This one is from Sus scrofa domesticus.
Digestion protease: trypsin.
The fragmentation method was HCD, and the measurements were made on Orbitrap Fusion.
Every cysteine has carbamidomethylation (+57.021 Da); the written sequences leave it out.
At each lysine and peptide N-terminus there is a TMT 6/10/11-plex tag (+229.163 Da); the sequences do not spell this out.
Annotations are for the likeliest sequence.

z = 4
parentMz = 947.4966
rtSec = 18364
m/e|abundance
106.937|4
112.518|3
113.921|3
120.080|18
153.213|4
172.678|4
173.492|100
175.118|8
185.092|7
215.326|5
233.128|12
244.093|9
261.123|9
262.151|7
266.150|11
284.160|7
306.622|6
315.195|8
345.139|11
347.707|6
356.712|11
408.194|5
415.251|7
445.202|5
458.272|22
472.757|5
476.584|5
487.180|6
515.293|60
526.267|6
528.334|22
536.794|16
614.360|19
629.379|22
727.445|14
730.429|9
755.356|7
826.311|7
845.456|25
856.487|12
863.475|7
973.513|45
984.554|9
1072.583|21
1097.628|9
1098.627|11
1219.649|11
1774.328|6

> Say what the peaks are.
y1 +R (175.118); y2 +S (262.151); y4 +PV (458.272); y5 +G (515.293); y6 +V (614.360); y7 +L (727.445); y8 +E (856.487); y9 +Q (984.554); y10 +L (1097.628); b2 +GQ (415.251); b3 +L (528.334); b4 +T (629.379); b5 +T (730.429); b6 +D (845.456); b7 +Q (973.513); b8 +V (1072.583); b9 +F (1219.649); PS internal (185.092); PY-CO internal (233.128); DQ internal (244.093); PY internal (261.123); PSV-H2O internal (266.150); PSV internal (284.160); TDQ internal (345.139); FPY internal (408.194); NEDQ internal (487.180); F immonium (120.080); y10 isotope (1098.627)

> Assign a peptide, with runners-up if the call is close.
* GQLTTDQVFPYPSVLNEDQTQVLQELVGPVSR (0.99)